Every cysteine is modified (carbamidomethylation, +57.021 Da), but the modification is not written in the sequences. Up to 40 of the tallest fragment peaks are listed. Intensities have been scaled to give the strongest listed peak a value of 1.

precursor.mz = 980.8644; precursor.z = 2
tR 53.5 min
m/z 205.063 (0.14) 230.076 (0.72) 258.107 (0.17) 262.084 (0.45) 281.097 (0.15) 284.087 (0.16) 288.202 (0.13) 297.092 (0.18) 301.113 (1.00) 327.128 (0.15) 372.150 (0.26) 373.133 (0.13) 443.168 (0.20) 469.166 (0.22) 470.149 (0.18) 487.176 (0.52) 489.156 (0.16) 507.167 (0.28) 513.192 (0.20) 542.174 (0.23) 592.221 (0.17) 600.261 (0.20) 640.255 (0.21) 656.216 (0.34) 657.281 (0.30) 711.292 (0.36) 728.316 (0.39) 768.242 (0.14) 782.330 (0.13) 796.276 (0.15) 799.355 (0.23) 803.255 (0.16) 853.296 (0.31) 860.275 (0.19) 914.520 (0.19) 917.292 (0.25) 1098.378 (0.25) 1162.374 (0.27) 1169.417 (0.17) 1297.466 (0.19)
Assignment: NDAADLGAAGGMGGM(ox)GGMGGMM(ox), probability 0.50 or NDAADLGAAGGMGGM(ox)GGM(ox)GGMM, probability 0.30 or NDAADLGAAGGMGGM(ox)GGMGGM(ox)M, probability 0.15
Positional isomers that this scan does not fully resolve.
Neutral mass: 1959.714 Da
Identified fragments for the leading candidate: {"301.113": "b3+", "230.076": "b2+", "487.176": "b5+", "262.084": "int. GGM(ox)", "728.316": "b8+", "711.292": "b8-NH3+", "656.216": "y7+", "853.296": "y10-CH4SO+", "657.281": "b7+", "1162.374": "y13+", "372.150": "b4+", "1098.378": "y13-CH4SO+", "917.292": "y10+", "542.174": "y5+", "799.355": "b9+", "469.166": "b5-H2O+", "640.255": "b7-NH3+", "600.261": "b6+", "860.275": "y9+", "1297.466": "y16-CH4SO+", "297.092": "y2+", "470.149": "b5-NH3+", "258.107": "int. DAA", "1169.417": "y14-CH4SO+", "592.221": "y7-CH4SO+", "284.087": "b3-NH3+", "803.255": "y8+", "796.276": "y9-CH4SO+", "205.063": "int. GM(ox)", "373.133": "int. DAAD", "782.330": "b9-NH3+"}

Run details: Digestion: trypsin. Mass spectrometer Orbitrap Fusion Lumos, fragmentation HCD.